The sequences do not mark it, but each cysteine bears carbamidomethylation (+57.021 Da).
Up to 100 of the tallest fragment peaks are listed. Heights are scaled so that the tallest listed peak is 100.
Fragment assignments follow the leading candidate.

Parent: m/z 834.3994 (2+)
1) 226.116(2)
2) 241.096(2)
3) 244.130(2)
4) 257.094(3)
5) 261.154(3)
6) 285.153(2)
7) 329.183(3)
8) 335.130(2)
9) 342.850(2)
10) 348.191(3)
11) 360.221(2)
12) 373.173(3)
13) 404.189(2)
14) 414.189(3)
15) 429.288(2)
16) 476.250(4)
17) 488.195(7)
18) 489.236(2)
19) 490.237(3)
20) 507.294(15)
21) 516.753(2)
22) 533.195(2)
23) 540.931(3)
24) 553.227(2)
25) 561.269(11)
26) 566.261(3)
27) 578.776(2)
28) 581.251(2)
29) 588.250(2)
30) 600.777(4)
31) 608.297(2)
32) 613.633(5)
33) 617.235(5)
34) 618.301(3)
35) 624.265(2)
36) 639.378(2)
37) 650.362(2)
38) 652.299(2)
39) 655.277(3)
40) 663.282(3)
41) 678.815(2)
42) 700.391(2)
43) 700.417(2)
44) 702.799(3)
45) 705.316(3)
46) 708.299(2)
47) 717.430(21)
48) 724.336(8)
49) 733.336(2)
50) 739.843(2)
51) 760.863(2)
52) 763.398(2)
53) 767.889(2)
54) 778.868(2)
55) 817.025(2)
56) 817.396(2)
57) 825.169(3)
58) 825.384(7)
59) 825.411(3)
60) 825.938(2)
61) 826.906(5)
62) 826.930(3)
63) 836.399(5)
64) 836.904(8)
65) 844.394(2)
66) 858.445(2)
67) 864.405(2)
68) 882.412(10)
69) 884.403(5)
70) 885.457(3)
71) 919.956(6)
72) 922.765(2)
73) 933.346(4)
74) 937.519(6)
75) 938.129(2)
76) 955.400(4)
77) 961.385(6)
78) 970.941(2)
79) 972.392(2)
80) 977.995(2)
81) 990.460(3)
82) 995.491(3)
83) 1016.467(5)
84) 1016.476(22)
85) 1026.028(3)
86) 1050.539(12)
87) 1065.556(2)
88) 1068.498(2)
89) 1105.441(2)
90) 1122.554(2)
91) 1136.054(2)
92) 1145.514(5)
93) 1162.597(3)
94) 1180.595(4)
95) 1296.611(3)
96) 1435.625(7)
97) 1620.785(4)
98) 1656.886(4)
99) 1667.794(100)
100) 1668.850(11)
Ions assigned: 261.154 [y2 +NK], 360.221 [y3 +V], 507.294 [y4 +F], 717.430 [y6 +PL], 937.519 [y8 +GY], 1180.595 [y10 +EN], 373.173 [b4], 488.195 [b5 +D], 617.235 [b6 +E], 244.130 [y2-NH3], 700.391 [y6-NH3], 1162.597 [y10-H2O], 933.346 [b9-H2O], 825.384 [parent-H2O^2], 1667.794 [parent]
Best match: TN(+0.98)GVDENGYPLFVNK
Match confidence: good
Modifications: deamidation on N2 | Elemental formula: C74H110N18O26 | Calculated mass: 1666.7839 Da | Explained intensity: 38% | Cleavages seen: 8 of 14 | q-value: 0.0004 | Source protein: SusC-like TonB-dependent receptor (Fjoh_4671, A5FAV4) | Residues: 877-891 | Protein's organism: Flavobacterium johnsoniae | Precursor neutral mass: 1666.784 Da

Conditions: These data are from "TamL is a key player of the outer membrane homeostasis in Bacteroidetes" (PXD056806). The analysed material came from Flavobacterium johnsoniae. Recorded for this sample: medium: CYE medium. The digesting enzyme was trypsin. MS instrument: timsTOF Pro.